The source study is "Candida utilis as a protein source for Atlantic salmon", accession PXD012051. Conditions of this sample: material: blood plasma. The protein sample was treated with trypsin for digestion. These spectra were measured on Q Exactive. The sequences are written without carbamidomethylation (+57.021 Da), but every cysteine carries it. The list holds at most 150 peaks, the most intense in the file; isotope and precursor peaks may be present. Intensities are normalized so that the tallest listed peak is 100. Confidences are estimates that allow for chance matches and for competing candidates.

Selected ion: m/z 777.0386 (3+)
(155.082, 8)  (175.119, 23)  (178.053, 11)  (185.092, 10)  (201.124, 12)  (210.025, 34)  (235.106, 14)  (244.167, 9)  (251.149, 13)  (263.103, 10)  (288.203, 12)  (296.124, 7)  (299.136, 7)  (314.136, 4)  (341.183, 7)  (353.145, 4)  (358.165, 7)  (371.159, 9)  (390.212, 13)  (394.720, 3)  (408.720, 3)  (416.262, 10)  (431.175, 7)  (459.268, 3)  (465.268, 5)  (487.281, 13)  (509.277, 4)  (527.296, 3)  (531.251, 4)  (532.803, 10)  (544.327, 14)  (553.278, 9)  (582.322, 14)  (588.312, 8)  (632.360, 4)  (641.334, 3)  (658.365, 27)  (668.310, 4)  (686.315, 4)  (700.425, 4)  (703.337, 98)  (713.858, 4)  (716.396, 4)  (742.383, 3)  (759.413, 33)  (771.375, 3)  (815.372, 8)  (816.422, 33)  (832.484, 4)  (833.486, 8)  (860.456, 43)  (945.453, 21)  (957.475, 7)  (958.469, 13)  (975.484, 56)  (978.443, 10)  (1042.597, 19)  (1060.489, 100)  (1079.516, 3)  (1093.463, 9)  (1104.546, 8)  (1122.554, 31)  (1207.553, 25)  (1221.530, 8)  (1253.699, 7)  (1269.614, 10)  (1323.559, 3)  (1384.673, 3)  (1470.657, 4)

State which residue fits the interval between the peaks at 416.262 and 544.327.
For a gap of 128.065, the match is glutamine (Q), with residue mass 128.059.

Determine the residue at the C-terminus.
That is arginine (R).

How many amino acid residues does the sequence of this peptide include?
Length: 20 residues.

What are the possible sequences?
RTASATDIEDFFDTTNQQIR (prob. 0.99)

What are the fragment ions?
175.119 -> y1 +R; 288.203 -> y2 +I; 416.262 -> y3 +Q; 544.327 -> y4 +Q; 658.365 -> y5 +N; 759.413 -> y6 +T; 860.456 -> y7 +T; 975.484 -> y8 +D; 1122.554 -> y9 +F; 1269.614 -> y10 +F; 588.312 -> b6; 703.337 -> b7 +D; 816.422 -> b8 +I; 408.720 -> b8++; 945.453 -> b9 +E; 1060.489 -> b10 +D; 1207.553 -> b11 +F; 527.296 -> y4-NH3; 641.334 -> y5-NH3; 742.383 -> y6-NH3; 957.475 -> y8-H2O; 958.469 -> y8-NH3; 1104.546 -> y9-H2O; 686.315 -> b7-NH3; 771.375 -> parent-NH3+++; 235.106 -> int(DF-CO); 263.103 -> int(DF)

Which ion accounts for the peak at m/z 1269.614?
The ion y10 gives the peak at m/z 1269.614; it corresponds to the last 10 residues (FFDTTNQQIR), charge 1+.

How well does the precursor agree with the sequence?
theoretical_mz=777.0400; error=-1.8 ppm.

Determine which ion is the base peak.
The identity of the m/z 1060.489 peak is b10: the first 10 residues (RTASATDIED), charge 1+.